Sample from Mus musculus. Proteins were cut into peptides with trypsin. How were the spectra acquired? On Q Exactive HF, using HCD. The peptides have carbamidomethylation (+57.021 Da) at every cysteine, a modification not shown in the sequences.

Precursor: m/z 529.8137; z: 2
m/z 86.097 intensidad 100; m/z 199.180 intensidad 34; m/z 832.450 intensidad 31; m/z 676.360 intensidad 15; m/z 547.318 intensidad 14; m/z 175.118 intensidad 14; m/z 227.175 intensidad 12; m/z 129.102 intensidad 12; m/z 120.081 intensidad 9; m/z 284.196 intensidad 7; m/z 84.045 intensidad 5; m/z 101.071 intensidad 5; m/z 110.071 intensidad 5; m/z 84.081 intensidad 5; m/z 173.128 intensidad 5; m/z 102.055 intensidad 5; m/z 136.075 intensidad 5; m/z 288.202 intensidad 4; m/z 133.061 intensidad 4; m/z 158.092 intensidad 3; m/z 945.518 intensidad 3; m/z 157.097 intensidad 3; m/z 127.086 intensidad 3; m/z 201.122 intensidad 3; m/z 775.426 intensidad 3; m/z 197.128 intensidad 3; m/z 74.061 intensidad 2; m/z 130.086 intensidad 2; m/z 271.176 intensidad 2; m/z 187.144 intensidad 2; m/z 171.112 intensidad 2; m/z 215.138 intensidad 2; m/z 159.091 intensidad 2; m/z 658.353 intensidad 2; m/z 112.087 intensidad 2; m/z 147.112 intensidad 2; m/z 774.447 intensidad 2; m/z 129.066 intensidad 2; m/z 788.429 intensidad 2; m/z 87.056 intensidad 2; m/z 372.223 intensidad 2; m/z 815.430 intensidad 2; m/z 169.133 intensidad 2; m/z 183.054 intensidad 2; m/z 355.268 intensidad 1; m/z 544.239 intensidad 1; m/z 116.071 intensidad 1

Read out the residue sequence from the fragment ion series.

The neutral mass of the precursor (m/z 529.8137, 2+) is 1057.613 Da.

y ladder from the C-terminus, baseline water + proton = 19.018:
y1 175.118: +156.100 = R
y2 288.202: +113.084 = L/I
y ion 547.318: +259.116 = a gap that could be C(+57.02) + V, or K + M, or M + Q
y ion 676.360: +129.042 = E
y ion 775.426: +99.066 = V
y ion 832.450: +57.024 = G
Mass difference, last y ion to MH+: 226.17 = a mass that would fit L/I + L/I

b series, read from the N-terminus, starting from a proton (1.007):
b2 227.175: +226.168 = a mass that would fit L/I + L/I
b3 284.196: +57.021 = G

Result: (226.168 Da)GVE(259.116 Da)LR, incomplete where a mass is shown. Each L may be isoleucine.

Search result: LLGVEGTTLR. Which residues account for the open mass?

226.168 = LL (calculated 226.168)
259.116 = GTT (calculated 259.117)
The whole peptide comes to 1057.613 Da, against 1057.613 measured.

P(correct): 99%
Assigned peaks: 74.061 = T immonium | 84.045 = E-H2O immonium | 86.097 = L/I immonium | 102.055 = E immonium | 112.087 = R-NH3 immonium | 129.102 = int. GV-CO | 157.097 = int. GV | 158.092 = y1-NH3 | 171.112 = int. LG | 175.118 = y1 | 187.144 = int. TL-CO | 197.128 = int. TL-H2O | 199.180 = a2 | 215.138 = int. TL | 227.175 = b2 | 271.176 = y2-NH3 | 284.196 = b3 | 288.202 = y2 | 372.223 = y3-NH3 | 547.318 = y5 | 658.353 = y6-H2O | 676.360 = y6 | 775.426 = y7 | 815.430 = y8-NH3 | 832.450 = y8